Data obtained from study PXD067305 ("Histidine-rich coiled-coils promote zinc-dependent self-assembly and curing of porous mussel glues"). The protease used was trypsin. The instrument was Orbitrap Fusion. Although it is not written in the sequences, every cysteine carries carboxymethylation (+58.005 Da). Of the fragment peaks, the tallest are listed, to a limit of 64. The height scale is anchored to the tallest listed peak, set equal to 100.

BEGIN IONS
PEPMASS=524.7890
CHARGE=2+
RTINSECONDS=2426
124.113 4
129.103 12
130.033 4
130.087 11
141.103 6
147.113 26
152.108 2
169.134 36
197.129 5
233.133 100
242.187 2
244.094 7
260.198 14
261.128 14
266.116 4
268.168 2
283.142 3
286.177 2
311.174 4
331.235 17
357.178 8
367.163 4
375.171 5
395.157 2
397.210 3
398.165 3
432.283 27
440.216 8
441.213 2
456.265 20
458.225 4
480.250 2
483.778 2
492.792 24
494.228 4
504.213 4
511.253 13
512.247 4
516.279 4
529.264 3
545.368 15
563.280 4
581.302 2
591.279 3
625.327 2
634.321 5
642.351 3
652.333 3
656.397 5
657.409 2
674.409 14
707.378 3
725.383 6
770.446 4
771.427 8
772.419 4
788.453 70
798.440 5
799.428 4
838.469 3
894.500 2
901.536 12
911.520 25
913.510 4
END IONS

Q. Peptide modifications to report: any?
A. Yes, list oxidation on M1.

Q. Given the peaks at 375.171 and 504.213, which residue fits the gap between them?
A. Measured gap 129.042 versus residue mass 129.043: a match to glutamate (E).

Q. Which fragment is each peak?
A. y1-H2O at 129.10, y1-NH3 at 130.09, y1 at 147.11, b2-CH4SO at 197.13, a2 at 233.13, y2-H2O at 242.19, internal-NE at 244.09, y2 at 260.20, b2 at 261.13, internal-LTA-H2O at 268.17, internal-LTA at 286.18, b3-CH4SO at 311.17, y3 at 331.24, internal-INE at 357.18, b3 at 375.17, y4 at 432.28, b4-CH4SO at 440.22, internal-NELT at 458.23, prec-CH4SO 2+ at 492.79, b4 at 504.21, prec-NH3 2+ at 516.28, y5 at 545.37, y6-H2O at 656.40, y6 at 674.41, b7-CH4SO at 725.38, y7-H2O at 770.45, y7-NH3 at 771.43, y7 at 788.45, b8-CH4SO at 838.47, y8 at 901.54

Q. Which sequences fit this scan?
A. M[+15.9949]INELTALK
Estimated probability: 0.99

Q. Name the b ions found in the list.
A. b2, b3 and b4.

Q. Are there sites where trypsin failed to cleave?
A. It has none.

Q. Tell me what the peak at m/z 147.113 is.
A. The signal at m/z 147.113 is annotated y1: the last residue (K), charge 1+.